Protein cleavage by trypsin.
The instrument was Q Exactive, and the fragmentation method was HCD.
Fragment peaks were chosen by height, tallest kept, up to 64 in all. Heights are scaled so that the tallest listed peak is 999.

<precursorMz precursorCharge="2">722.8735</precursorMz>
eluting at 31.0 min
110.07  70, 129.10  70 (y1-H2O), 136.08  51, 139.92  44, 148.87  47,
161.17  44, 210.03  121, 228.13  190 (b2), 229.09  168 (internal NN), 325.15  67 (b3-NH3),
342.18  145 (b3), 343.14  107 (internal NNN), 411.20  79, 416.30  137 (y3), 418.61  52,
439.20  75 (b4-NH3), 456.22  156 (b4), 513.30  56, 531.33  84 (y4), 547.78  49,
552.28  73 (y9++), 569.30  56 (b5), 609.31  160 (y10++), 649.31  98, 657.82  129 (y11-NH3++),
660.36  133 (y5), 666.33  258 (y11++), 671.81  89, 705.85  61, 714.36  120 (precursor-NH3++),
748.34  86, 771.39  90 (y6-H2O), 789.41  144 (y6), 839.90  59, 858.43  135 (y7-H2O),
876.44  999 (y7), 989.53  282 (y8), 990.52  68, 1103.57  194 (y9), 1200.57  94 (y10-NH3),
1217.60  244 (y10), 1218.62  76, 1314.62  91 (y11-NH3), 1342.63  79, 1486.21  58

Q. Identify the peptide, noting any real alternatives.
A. INNNLSEEDRLK
Estimated confidence: 0.99
Alternatives: none close